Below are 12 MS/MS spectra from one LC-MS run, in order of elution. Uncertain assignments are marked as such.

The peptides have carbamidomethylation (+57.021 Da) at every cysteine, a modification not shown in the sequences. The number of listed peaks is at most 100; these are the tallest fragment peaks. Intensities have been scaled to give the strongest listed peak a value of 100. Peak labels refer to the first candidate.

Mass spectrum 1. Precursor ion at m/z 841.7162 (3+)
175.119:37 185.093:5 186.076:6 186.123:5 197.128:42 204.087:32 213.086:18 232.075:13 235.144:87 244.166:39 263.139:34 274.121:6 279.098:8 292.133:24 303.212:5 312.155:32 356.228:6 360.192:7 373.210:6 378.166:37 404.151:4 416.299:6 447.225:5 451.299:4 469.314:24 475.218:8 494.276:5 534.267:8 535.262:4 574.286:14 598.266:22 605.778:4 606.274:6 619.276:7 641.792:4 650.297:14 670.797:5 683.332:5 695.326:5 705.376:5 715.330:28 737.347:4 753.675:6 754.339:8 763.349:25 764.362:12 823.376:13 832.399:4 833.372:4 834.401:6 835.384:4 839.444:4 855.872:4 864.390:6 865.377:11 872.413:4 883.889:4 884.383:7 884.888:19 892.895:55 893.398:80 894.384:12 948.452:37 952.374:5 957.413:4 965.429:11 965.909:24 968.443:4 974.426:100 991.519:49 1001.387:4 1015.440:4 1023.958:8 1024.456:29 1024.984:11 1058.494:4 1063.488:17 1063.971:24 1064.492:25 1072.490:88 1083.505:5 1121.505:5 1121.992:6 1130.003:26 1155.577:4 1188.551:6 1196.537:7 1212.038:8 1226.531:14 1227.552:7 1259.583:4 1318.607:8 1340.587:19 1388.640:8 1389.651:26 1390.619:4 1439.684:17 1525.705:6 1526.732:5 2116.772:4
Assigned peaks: 175.119 (y1+) | 303.212 (y2+) | 416.299 (y3+) | 705.376 (y5+) | 834.401 (y6+) | 948.452 (y7+) | 1063.488 (y8+) | 1226.531 (y9+) | 1340.587 (y10+) | 670.797 (y10++) | 1525.705 (y12+) | 763.349 (y12++) | 864.390 (y14++) | 892.895 (y15++) | 974.426 (y16++) | 1023.958 (y17++) | 1072.490 (y18++) | 715.330 (y18+++) | 1130.003 (y19++) | 753.675 (y19+++) | 263.139 (b2+) | 378.166 (b3+) | 475.218 (b4+) | 574.286 (b5+) | 737.347 (b6+) | 754.339 (y12-H2O++) | 855.872 (y14-NH3++) | 883.889 (y15-H2O++) | 884.383 (y15-NH3++) | 965.429 (y16-H2O++) | 965.909 (y16-NH3++) | 1015.440 (y17-NH3++) | 1063.971 (y18-NH3++) | 1121.505 (y19-NH3++) | 235.144 (a2+) | 447.225 (a4+) | 835.384 (p-NH3+++) | 185.093 (int DP-CO) | 186.123 (int GK) | 197.128 (int PV) | 213.086 (int DP) | 279.098 (int YD) | 312.155 (int DPV) | 360.192 (int PVY) | 884.888 (y15-NH3++ isotope) | 893.398 (y15++ isotope) | 1024.456 (y17++ isotope) | 1064.492 (y8+ isotope)
Interpretation: VYDPVYGSDGKNYDNECELKR with an M+2 precursor
Estimated probability: 99%
Alternative assignments: none
Calculated mass: 2520.1227 Da; Intensity explained: 67%; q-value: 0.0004

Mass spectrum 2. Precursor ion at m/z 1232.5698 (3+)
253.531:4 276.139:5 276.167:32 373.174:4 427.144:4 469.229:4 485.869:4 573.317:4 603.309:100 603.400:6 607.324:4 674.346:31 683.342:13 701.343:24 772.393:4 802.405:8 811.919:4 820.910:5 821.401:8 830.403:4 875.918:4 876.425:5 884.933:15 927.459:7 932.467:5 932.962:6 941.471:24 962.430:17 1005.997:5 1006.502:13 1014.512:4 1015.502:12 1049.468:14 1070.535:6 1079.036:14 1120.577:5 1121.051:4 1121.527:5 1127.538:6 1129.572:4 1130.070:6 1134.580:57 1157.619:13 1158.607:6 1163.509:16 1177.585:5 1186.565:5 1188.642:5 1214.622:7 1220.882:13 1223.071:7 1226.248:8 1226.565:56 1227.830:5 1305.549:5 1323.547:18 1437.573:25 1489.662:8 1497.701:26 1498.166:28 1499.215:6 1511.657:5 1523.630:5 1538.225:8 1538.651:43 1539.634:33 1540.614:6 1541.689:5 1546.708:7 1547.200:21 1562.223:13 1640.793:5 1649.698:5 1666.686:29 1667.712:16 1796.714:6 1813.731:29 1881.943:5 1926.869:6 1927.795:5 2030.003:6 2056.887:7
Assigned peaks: 276.167 (y2+) | 603.309 (y5+) | 674.346 (y6+) | 802.405 (y7+) | 962.430 (y8+) | 1049.468 (y9+) | 1163.509 (y10+) | 1323.547 (y11+) | 1437.573 (y12+) | 1538.651 (y13+) | 1666.686 (y14+) | 1813.731 (y15+) | 1926.869 (y16+) | 1497.701 (y25++) | 701.343 (b6+) | 927.459 (b8+) | 1640.793 (b14+) | 820.910 (b14++) | 884.933 (b15++) | 1881.943 (b16+) | 941.471 (b16++) | 1079.036 (b18++) | 1129.572 (b19++) | 1186.565 (b20++) | 1546.708 (b26++) | 1305.549 (y11-H2O+) | 1796.714 (y15-NH3+) | 427.144 (b4-H2O+) | 683.342 (b6-H2O+) | 875.918 (b15-H2O++) | 876.425 (b15-NH3++) | 932.467 (b16-H2O++) | 932.962 (b16-NH3++) | 1005.997 (b17-H2O++) | 1006.502 (b17-NH3++) | 1070.535 (b18-NH3++) | 1120.577 (b19-H2O++) | 1121.051 (b19-NH3++) | 1177.585 (b20-H2O++) | 1226.248 (p-H2O+++) | 1226.565 (p-NH3+++) | 373.174 (int DEK) | 469.229 (int PEEL) | 1130.070 (b19++ isotope) | 1547.200 (b26++ isotope)
Interpretation: EADEKKPEELKDEVQIFQTNCNSCQAPTETR with an M+1 precursor
Estimated probability: 98%
Alternative assignments: none
Calculated mass: 3693.6887 Da; Intensity explained: 67%; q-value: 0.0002

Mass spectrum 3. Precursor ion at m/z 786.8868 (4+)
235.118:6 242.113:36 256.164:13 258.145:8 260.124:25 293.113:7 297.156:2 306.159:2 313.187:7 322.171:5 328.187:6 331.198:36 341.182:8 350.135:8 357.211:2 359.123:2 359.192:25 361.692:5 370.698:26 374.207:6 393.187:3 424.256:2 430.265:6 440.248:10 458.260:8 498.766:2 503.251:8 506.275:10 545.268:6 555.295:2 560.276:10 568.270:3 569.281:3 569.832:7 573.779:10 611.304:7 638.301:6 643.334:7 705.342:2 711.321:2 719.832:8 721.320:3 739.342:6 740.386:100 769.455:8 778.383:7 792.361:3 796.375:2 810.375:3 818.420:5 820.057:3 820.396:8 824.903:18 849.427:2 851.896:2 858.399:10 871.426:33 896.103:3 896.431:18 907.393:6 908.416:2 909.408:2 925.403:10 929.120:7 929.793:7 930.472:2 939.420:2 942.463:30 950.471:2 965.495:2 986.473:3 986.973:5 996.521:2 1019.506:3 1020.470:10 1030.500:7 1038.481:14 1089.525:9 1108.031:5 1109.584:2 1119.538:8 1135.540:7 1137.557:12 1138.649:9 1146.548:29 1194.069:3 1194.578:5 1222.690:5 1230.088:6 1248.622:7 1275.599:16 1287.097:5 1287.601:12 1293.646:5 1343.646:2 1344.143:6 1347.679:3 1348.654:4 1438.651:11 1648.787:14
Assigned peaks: 306.159 (y2+) | 506.275 (y4+) | 643.334 (y5+) | 322.171 (y5++) | 740.386 (y6+) | 370.698 (y6++) | 871.426 (y7+) | 942.463 (y8+) | 1089.525 (y9+) | 545.268 (y9++) | 1146.548 (y10+) | 573.779 (y10++) | 1275.599 (y11+) | 638.301 (y11++) | 1438.651 (y12+) | 719.832 (y12++) | 1648.787 (y14+) | 824.903 (y14++) | 1108.031 (y20++) | 1194.069 (y22++) | 796.375 (y22+++) | 820.057 (y23+++) | 1287.097 (y24++) | 858.399 (y24+++) | 1343.646 (y25++) | 896.103 (y25+++) | 929.120 (y26+++) | 260.124 (b3+) | 359.192 (b4+) | 458.260 (b5+) | 986.473 (b11+) | 361.692 (y6-H2O++) | 711.321 (y12-NH3++) | 242.113 (b3-H2O+) | 341.182 (b4-H2O+) | 440.248 (b5-H2O+) | 331.198 (a4+) | 430.265 (a5+) | 235.118 (int PH) | 256.164 (int GVV) | 258.145 (int TGV) | 293.113 (int YE) | 328.187 (int VLD) | 350.135 (int YEG) | 357.211 (int TGVV) | 374.207 (int PIY) | 503.251 (int PIYE) | 820.396 (y23+++ isotope) | 896.431 (y25+++ isotope) | 1194.578 (y22++ isotope) | 1287.601 (y24++ isotope) | 1344.143 (y25++ isotope)
Interpretation: TTGVVLDAGDGVSHSVPIYEGFAMPHSIMR with an M+1 precursor
Estimated probability: 99%
Alternative assignments: none
Calculated mass: 3142.5216 Da; Intensity explained: 74%; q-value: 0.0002

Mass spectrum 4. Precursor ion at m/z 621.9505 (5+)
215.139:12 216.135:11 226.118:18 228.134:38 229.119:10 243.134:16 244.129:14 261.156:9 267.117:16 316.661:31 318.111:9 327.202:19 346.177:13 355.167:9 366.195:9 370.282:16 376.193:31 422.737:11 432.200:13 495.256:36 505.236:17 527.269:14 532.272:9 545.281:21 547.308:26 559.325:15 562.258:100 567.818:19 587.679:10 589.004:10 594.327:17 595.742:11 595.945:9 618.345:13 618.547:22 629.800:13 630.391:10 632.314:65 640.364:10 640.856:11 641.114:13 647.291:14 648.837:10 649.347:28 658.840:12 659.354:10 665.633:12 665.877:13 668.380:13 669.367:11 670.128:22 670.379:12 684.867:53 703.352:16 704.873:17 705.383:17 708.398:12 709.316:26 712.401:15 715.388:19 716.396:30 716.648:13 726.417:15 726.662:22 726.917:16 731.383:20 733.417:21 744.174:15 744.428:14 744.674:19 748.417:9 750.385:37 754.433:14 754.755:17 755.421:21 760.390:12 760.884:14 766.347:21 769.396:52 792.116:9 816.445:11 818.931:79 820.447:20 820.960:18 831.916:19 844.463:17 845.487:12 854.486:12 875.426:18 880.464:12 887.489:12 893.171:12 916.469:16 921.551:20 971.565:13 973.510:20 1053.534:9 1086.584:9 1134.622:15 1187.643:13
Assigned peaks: 261.156 (y2+) | 495.256 (y4+) | 632.314 (y5+) | 316.661 (y5++) | 731.383 (y6+) | 366.195 (y6++) | 844.463 (y7+) | 422.737 (y7++) | 973.510 (y8+) | 1086.584 (y9+) | 1187.643 (y10+) | 594.327 (y10++) | 658.840 (y11++) | 715.388 (y12++) | 820.447 (y14++) | 547.308 (y14+++) | 318.111 (b3+) | 545.281 (b5+) | 669.367 (b12++) | 733.417 (b13++) | 559.325 (b15+++) | 754.433 (b20+++) | 792.116 (b21+++) | 244.129 (y2-NH3+) | 527.269 (b5-H2O+) | 618.345 (p-NH3^5) | 618.547 (p-NH3^5 isotope)
Interpretation: MADKVPRPIEISKPLIETLELVHSFNK with an M+1 precursor
Estimated probability: 99%
Alternative assignments: none
Calculated mass: 3103.7104 Da; Intensity explained: 27%; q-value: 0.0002

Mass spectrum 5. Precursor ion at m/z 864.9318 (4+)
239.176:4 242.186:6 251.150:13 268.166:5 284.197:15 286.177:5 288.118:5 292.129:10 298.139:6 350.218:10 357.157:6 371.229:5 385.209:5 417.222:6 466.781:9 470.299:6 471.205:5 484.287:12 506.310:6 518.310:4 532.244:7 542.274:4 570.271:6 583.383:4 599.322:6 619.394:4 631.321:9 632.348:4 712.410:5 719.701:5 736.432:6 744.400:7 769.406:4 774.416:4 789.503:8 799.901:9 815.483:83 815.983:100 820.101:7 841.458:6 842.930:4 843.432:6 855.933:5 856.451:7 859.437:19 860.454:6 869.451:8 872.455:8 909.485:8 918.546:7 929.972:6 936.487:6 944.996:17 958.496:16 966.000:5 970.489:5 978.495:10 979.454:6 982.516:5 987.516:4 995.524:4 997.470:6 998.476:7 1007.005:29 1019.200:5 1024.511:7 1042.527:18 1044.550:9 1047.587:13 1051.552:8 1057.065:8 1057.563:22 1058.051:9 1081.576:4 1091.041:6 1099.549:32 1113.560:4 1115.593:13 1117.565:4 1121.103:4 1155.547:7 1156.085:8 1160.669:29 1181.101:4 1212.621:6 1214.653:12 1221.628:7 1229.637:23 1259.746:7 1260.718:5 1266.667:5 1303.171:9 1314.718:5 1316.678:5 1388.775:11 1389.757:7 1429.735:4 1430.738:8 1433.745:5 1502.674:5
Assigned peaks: 484.287 (y4+) | 599.322 (y5+) | 712.410 (y6+) | 987.516 (y8+) | 1044.550 (y9+) | 1115.593 (y10+) | 1214.653 (y11+) | 909.485 (y16++) | 944.996 (y17++) | 1051.552 (y19++) | 1181.101 (y21++) | 1229.637 (y22++) | 820.101 (y22+++) | 1303.171 (y23++) | 286.177 (b3+) | 997.470 (b9+) | 841.458 (y7-H2O+) | 970.489 (y8-NH3+) | 936.487 (y17-NH3++) | 268.166 (b3-H2O+) | 979.454 (b9-H2O+) | 998.476 (b9+ isotope)
Interpretation: AITEGSYQFPMQNVAFDNKVVAGQFLDHISK with an M+2 precursor
Estimated probability: 90%
Alternative assignments: none
Calculated mass: 3453.7027 Da; Intensity explained: 19%; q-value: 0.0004

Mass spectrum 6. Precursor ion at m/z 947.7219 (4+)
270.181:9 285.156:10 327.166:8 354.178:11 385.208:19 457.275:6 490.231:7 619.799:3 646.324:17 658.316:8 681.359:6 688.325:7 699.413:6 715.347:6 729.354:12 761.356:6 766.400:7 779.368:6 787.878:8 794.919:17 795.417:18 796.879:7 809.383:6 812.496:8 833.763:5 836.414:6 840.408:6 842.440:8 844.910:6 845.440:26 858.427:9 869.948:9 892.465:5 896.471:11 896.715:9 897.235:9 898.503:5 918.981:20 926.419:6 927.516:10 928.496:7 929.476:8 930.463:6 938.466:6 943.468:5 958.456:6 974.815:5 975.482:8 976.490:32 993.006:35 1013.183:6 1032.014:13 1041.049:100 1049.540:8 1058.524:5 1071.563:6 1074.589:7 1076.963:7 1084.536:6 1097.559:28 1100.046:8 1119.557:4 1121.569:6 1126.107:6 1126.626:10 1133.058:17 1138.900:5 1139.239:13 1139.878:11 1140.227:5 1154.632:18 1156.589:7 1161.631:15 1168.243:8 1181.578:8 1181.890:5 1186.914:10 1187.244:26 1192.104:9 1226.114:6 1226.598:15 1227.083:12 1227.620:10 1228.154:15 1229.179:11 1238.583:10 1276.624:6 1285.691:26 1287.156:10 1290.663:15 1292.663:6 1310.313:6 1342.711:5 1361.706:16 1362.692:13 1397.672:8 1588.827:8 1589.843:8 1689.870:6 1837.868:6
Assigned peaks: 457.275 (y4+) | 699.413 (y6+) | 812.496 (y7+) | 927.516 (y8+) | 1074.589 (y9+) | 1161.631 (y10+) | 1290.663 (y11+) | 1361.706 (y12+) | 681.359 (y12++) | 766.400 (y14++) | 1588.827 (y15+) | 794.919 (y15++) | 1689.870 (y16+) | 845.440 (y16++) | 918.981 (y17++) | 976.490 (y18++) | 1097.559 (y20++) | 1133.058 (y21++) | 1226.114 (y23++) | 1276.624 (y24++) | 1397.672 (y27++) | 974.815 (y28+++) | 1084.536 (y31+++) | 1138.900 (y32+++) | 1186.914 (y34+++) | 285.156 (b3+) | 1049.540 (b10+) | 761.356 (b15++) | 796.879 (b16++) | 1181.578 (b34+++) | 1032.014 (y19-H2O++) | 354.178 (b4-H2O+) | 975.482 (b9-NH3+) | 688.325 (b14-NH3++) | 787.878 (b16-H2O++) | 844.910 (b17-NH3++) | 490.231 (int FDLN) | 795.417 (y15++ isotope) | 1139.239 (y32+++ isotope) | 1187.244 (y34+++ isotope) | 1589.843 (y15+ isotope)
Interpretation: LNGSYESLKGGQTGEALEDFTGGLAESFDLNKNVPK with an M+2 precursor
Estimated probability: 99%
Alternative assignments: none
Calculated mass: 3784.8432 Da; Intensity explained: 43%; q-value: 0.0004

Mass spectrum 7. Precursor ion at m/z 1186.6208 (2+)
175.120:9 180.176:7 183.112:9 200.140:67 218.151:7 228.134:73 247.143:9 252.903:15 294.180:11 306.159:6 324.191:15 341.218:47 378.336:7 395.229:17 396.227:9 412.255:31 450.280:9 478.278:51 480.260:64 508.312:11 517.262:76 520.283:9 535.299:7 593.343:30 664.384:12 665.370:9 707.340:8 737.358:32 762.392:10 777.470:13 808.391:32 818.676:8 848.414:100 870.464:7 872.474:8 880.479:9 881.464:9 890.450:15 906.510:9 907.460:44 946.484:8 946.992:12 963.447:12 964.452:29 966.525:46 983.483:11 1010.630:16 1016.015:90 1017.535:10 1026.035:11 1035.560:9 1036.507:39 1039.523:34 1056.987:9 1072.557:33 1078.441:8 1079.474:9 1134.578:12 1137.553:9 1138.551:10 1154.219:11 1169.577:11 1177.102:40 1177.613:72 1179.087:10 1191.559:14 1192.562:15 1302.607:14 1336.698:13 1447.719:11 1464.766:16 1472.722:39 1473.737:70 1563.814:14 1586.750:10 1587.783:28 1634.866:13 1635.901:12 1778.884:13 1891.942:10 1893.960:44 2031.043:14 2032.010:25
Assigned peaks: 294.180 (y2+) | 480.260 (y3+) | 593.343 (y4+) | 664.384 (y5+) | 777.470 (y6+) | 906.510 (y7+) | 1035.560 (y8+) | 1464.766 (y12+) | 1563.814 (y13+) | 1634.866 (y14+) | 1893.960 (y17+) | 2031.043 (y18+) | 1016.015 (y18++) | 1072.557 (y19++) | 228.134 (b2+) | 341.218 (b3+) | 478.278 (b4+) | 535.299 (b5+) | 737.358 (b7+) | 808.391 (b8+) | 907.460 (b9+) | 1036.507 (b10+) | 1137.553 (b11+) | 1336.698 (b13+) | 1778.884 (b17+) | 1891.942 (b18+) | 946.484 (b18++) | 1039.523 (b19++) | 1017.535 (y8-H2O+) | 324.191 (b3-NH3+) | 890.450 (b9-NH3+) | 1191.559 (b12-NH3+) | 1447.719 (b14-H2O+) | 200.140 (a2+) | 450.280 (a4+) | 1177.102 (p-H2O++) | 1177.613 (p-NH3++) | 946.992 (b18++ isotope) | 1138.551 (b11+ isotope) | 1192.562 (b12-NH3+ isotope)
Interpretation: NIIHGSDAVETAKEEIALWFK with an M+1 precursor
Estimated probability: 99%
Alternative assignments: none
Calculated mass: 2370.2220 Da; Intensity explained: 58%; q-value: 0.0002

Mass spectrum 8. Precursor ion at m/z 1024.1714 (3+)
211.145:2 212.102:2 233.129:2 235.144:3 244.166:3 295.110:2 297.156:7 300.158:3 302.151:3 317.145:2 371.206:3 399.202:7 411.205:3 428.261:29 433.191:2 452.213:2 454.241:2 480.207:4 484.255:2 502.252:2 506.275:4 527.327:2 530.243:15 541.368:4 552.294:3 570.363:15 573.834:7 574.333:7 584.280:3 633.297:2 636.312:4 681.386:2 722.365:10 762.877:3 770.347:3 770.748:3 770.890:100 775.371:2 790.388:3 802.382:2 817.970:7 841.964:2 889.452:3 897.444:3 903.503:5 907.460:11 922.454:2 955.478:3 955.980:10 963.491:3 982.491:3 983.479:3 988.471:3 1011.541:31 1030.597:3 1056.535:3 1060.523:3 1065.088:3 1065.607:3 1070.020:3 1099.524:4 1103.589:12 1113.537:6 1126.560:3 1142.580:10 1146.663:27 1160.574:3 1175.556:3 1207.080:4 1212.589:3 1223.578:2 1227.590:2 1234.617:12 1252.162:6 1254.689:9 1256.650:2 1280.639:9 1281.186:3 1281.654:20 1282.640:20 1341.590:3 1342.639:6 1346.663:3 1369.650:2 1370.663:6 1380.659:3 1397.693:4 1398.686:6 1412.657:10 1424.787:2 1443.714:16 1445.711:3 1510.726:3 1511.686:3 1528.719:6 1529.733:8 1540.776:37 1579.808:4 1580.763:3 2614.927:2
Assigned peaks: 428.261 (y4+) | 527.327 (y5+) | 1011.541 (y9+) | 506.275 (y9++) | 1142.580 (y10+) | 1346.663 (y12+) | 1443.714 (y13+) | 722.365 (y13++) | 1540.776 (y14+) | 770.890 (y14++) | 983.479 (y17++) | 907.460 (b11+) | 1103.589 (b13+) | 1234.617 (b14+) | 1397.693 (b15+) | 1528.719 (b16+) | 897.444 (y8-NH3+) | 889.452 (b11-H2O+) | 1380.659 (b15-NH3+) | 1510.726 (b16-H2O+) | 1511.686 (b16-NH3+) | 244.166 (a3+) | 212.102 (int GPG) | 295.110 (int MY) | 297.156 (int PAQ) | 302.151 (int PGF) | 399.202 (int PPGF) | 433.191 (int PGFM) | 530.243 (int PPGFM) | 1398.686 (b15+ isotope) | 1529.733 (b16+ isotope)
Interpretation: LSAPAQGPGGAPVMYMPPGFMPMQQVPVGR with an M+2 precursor
Estimated probability: 90%
Alternative assignments: none
Calculated mass: 3067.4904 Da; Intensity explained: 53%; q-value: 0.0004

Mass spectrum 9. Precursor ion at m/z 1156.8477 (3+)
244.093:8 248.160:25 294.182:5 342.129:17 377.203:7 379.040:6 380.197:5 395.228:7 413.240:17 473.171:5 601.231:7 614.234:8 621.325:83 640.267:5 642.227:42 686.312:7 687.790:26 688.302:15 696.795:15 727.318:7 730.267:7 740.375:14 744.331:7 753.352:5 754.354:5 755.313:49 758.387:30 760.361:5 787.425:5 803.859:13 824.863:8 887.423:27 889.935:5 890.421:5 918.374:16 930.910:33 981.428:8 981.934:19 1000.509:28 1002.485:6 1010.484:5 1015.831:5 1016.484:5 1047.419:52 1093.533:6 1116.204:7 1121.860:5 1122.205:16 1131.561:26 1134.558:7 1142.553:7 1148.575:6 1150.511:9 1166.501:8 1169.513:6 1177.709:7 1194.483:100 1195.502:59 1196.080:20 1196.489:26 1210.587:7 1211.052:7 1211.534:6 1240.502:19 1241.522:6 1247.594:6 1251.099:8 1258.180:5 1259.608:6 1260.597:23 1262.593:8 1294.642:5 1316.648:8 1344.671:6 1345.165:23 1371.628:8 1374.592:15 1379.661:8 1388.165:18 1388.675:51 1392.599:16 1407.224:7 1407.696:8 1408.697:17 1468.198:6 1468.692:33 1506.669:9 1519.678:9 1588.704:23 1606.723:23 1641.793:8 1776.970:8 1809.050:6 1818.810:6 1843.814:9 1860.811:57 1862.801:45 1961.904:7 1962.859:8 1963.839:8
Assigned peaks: 248.160 (y2+) | 377.203 (y3+) | 621.325 (y5+) | 758.387 (y6+) | 887.423 (y7+) | 1000.509 (y8+) | 1131.561 (y9+) | 1260.597 (y10+) | 1388.675 (y11+) | 1519.678 (y12+) | 760.361 (y12++) | 824.863 (y13++) | 1860.811 (y15+) | 930.910 (y15++) | 981.428 (y16++) | 642.227 (b5+) | 755.313 (b6+) | 918.374 (b7+) | 1047.419 (b8+) | 1194.483 (b9+) | 1392.599 (b11+) | 696.795 (b11++) | 753.352 (b12++) | 1606.723 (b13+) | 803.859 (b13++) | 1818.810 (b15+) | 740.375 (y6-H2O+) | 1371.628 (y11-NH3+) | 686.312 (y11-NH3++) | 1843.814 (y15-NH3+) | 1374.592 (b11-H2O+) | 687.790 (b11-H2O++) | 744.331 (b12-H2O++) | 1588.704 (b13-H2O+) | 614.234 (a5+) | 727.318 (a6+) | 1150.511 (p-NH3+++) | 342.129 (int PDE) | 413.240 (int PTLT) | 473.171 (int PDEM) | 601.231 (int PDEMQ) | 730.267 (int PDEMQE) | 981.934 (y16++ isotope)
Interpretation: NTCEHIYEFPTLTPDEMQEMIEHPFETK with an M+2 precursor
Estimated probability: 99%
Alternative assignments: none
Calculated mass: 3465.5203 Da; Intensity explained: 62%; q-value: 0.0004

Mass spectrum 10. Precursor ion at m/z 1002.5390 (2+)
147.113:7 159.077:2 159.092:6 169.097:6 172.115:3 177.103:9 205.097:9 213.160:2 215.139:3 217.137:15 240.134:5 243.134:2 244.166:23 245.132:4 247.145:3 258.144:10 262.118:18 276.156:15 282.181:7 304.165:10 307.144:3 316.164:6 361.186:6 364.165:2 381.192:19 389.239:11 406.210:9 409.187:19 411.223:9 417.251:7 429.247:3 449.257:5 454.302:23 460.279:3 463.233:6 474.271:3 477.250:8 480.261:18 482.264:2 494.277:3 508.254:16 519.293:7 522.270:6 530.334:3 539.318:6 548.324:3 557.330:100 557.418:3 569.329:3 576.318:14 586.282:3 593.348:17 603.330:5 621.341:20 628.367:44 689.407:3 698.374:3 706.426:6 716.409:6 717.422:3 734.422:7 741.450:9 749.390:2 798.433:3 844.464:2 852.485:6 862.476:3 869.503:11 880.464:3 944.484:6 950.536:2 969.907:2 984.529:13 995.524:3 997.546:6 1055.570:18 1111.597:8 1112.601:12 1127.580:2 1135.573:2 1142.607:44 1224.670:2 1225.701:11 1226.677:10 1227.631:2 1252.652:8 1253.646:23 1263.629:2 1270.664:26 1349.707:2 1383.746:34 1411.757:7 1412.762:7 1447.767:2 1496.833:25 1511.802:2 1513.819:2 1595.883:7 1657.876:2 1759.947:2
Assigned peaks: 147.113 (y1+) | 276.156 (y2+) | 389.239 (y3+) | 460.279 (y4+) | 557.330 (y5+) | 628.367 (y6+) | 741.450 (y7+) | 869.503 (y8+) | 984.529 (y9+) | 1055.570 (y10+) | 1142.607 (y11+) | 1270.664 (y12+) | 1383.746 (y13+) | 1496.833 (y14+) | 1595.883 (y15+) | 205.097 (b2+) | 262.118 (b3+) | 409.187 (b4+) | 508.254 (b5+) | 621.341 (b6+) | 734.422 (b7+) | 862.476 (b8+) | 1135.573 (b11+) | 1263.629 (b12+) | 1447.767 (b14+) | 258.144 (y2-H2O+) | 539.318 (y5-H2O+) | 852.485 (y8-NH3+) | 1252.652 (y12-H2O+) | 1253.646 (y12-NH3+) | 603.330 (b6-H2O+) | 716.409 (b7-H2O+) | 844.464 (b8-H2O+) | 177.103 (a2+) | 381.192 (a4+) | 480.261 (a5+) | 593.348 (a6+) | 706.426 (a7+) | 159.077 (int SA) | 169.097 (int AP) | 213.160 (int VL) | 215.139 (int IE-CO) | 240.134 (int APA) | 243.134 (int IE) | 247.145 (int FV) | 282.181 (int IAP) | 304.165 (int GFV) | 411.223 (int PAIE) | 417.251 (int GFVL) | 454.302 (int VLLQ)
Interpretation: GFGFVLLQSADQIAPAIEK
Estimated probability: 75%
Alternative assignments: none

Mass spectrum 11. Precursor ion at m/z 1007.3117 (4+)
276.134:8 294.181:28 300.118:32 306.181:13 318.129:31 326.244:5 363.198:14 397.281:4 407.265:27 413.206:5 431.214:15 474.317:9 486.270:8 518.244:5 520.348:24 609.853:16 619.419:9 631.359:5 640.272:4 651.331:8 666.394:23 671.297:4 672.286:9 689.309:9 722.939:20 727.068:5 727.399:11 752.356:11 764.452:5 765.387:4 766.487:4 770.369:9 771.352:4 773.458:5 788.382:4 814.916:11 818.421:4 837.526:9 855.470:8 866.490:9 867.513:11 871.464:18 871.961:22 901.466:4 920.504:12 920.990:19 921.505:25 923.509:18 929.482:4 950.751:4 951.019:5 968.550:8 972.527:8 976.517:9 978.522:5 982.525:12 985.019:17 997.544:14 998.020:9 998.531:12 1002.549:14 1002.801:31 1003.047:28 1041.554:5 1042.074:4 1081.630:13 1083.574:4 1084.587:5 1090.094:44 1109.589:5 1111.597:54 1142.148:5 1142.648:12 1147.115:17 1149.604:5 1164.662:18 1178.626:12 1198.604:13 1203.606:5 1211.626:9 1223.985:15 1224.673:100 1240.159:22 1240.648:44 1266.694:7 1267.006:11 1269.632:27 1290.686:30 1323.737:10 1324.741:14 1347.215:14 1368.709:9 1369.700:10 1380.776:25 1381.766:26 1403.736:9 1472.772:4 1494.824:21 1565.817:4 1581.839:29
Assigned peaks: 363.198 (y3+) | 765.387 (y14++) | 814.916 (y15++) | 871.464 (y16++) | 920.990 (y17++) | 985.019 (y18++) | 1041.554 (y19++) | 1090.094 (y20++) | 727.068 (y20+++) | 1147.115 (y21++) | 1211.626 (y22++) | 1240.159 (y23++) | 1290.686 (y24++) | 1347.215 (y25++) | 1403.736 (y26++) | 1223.985 (y33+++) | 1266.694 (y34+++) | 855.470 (b7+) | 968.550 (b8+) | 1081.630 (b9+) | 609.853 (b10++) | 666.394 (b11++) | 722.939 (b12++) | 773.458 (b13++) | 866.490 (b15++) | 923.509 (b16++) | 1142.148 (b20++) | 976.517 (y18-NH3++) | 474.317 (b4-H2O+) | 764.452 (b13-H2O++) | 1002.549 (p-NH3++++) | 727.399 (y20+++ isotope) | 871.961 (y16++ isotope) | 1002.801 (p-NH3++++ isotope) | 1003.047 (p-NH3++++ 2nd isotope) | 1142.648 (b20++ isotope)
Interpretation: IIKHSFEIIHLLTGENPLQVLVNAIINSGPREDSTR with an M+2 precursor
Estimated probability: 99%
Alternative assignments: none
Calculated mass: 4023.1905 Da; Intensity explained: 37%; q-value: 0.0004

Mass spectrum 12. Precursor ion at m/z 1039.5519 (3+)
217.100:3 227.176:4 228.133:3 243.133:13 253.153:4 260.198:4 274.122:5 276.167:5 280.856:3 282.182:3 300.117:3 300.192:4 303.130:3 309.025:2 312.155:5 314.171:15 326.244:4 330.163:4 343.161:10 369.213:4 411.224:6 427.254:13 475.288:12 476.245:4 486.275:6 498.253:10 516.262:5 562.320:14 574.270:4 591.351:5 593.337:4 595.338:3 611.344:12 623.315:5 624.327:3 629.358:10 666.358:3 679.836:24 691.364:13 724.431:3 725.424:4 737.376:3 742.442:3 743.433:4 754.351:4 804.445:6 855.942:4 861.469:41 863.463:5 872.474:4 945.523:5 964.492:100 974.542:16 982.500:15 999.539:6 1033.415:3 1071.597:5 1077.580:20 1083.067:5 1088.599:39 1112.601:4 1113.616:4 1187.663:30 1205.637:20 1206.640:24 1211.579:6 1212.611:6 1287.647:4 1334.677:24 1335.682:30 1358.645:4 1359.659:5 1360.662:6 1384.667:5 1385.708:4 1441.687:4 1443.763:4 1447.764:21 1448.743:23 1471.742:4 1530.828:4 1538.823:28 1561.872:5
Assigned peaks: 260.198 (y2+) | 475.288 (y4+) | 562.320 (y5+) | 691.364 (y6+) | 804.445 (y7+) | 861.469 (y8+) | 974.542 (y9+) | 1088.599 (y10+) | 1187.663 (y11+) | 326.244 (b3+) | 486.275 (b4+) | 1211.579 (b11+) | 1358.645 (b12+) | 1471.742 (b13+) | 1385.708 (y25-H2O++) | 303.130 (int SSQ) | 312.155 (int LES-H2O) | 330.163 (int LES) | 343.161 (int LDN) | 1359.659 (b12+ isotope) | 1360.662 (b12+ 2nd isotope)
Interpretation: VLLCGPPNMTQFLLDNLVNLGLESSQIK with an M+3 precursor
Estimated probability: 80%
Alternative assignments: VLLCGPPNMTQFLLDN(+0.98)LVNLGLESSQIK with an M+2 precursor (15%)

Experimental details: Organism of origin: Nematostella vectensis. Protease: trypsin. Setup: Q Exactive, HCD.